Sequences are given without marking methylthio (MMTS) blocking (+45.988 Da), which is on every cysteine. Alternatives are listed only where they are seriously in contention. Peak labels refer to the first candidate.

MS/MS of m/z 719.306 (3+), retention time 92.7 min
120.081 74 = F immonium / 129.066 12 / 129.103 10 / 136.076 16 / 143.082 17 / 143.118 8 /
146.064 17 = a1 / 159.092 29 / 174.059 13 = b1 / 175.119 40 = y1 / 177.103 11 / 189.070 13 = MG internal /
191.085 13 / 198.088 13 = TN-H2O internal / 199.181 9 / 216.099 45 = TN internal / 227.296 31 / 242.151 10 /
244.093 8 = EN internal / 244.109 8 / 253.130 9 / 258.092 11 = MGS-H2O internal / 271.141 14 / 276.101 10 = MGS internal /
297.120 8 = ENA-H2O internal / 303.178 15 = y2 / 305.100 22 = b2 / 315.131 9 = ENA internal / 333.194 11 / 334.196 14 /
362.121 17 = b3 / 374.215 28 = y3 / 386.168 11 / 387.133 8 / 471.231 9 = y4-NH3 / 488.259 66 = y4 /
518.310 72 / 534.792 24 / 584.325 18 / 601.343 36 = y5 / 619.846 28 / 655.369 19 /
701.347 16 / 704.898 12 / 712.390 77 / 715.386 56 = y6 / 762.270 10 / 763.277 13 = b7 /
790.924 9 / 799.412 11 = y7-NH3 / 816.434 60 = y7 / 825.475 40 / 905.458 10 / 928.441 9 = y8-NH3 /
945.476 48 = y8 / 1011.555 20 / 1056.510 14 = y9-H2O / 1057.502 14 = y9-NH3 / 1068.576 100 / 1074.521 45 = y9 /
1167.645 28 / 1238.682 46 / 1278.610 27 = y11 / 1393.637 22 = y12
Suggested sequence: (ac)-MMGSENADGFEETNLNAQR
Certainty: 0.99
Alternative assignments: n/a
Monoisotopic mass: 2154.8946 Da | Matched intensity: 50% | Backbone bonds with an ion: 14 of 18 | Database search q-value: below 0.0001 | Protein: Sorting nexin 2A (SNX2A, Q8L5Z7)

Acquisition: Organism of origin: Arabidopsis thaliana. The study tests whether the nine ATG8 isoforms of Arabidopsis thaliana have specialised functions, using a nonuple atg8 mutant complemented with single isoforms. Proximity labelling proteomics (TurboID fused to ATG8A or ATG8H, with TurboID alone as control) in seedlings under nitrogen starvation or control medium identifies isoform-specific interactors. Sample details: strain: Col-0; material: seedlings, 7-day-old; extract: streptavidin pull-down of biotinylated proteins, on-bead trypsin digest. The sample was digested using trypsin. Acquired on Orbitrap Exploris 480 with HCD.